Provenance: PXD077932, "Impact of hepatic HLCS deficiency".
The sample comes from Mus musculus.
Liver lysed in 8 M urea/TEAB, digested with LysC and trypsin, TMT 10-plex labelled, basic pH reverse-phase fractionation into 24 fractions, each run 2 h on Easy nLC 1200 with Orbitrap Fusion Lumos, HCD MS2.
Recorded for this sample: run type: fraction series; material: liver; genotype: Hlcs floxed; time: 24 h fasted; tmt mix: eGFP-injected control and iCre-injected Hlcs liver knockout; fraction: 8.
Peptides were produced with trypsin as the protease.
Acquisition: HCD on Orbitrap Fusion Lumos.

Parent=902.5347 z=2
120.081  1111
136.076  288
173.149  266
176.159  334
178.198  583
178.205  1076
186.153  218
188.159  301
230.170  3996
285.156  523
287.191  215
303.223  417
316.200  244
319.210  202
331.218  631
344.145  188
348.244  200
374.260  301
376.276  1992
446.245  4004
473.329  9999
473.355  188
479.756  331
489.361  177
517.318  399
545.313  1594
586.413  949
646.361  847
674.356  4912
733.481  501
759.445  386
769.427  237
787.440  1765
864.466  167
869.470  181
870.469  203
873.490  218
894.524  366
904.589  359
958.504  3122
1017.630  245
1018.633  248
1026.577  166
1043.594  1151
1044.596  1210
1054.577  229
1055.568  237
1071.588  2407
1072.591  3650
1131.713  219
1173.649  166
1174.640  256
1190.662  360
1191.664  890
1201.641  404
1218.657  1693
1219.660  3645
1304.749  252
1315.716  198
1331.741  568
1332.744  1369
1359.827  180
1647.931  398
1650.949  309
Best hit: [+229.1629]-TDVEINGLFIPK[+229.1629]
Chance of being right: 0.99
Mods: a TMT 6/10/11-plex tag on the N-terminus and a TMT 6/10/11-plex tag on K12 | Molecular formula: C78[13C]8H140N16[15N]2O23 | Calculated mass: 1803.0548 Da | Precursor mass error: +0.0 ppm | Intensity explained: 71% | Bond coverage: 10 of 11 | Source protein: Cytochrome P450 3A13 (Cyp3a13, Q64464) | Protein positions: 379-390 | Measured neutral mass: 1803.055 Da
Labelled peaks: 120.081 (F immonium), 230.170 (tag ion), 285.156 (int(ING)), 303.223 (a1), 331.218 (b1), 344.145 (int(DVE)), 376.276 (y1), 446.245 (b2), 473.329 (y2), 517.318 (a3), 545.313 (b3), 586.413 (y3), 646.361 (a4), 674.356 (b4), 733.481 (y4), 759.445 (a5), 769.427 (b5-H2O), 787.440 (b5), 958.504 (b7), 1017.630 (y7), 1018.633 (y7 isotope), 1043.594 (a8), 1044.596 (a8 isotope), 1071.588 (b8), 1190.662 (a9), 1201.641 (b9-NH3), 1218.657 (b9), 1331.741 (b10)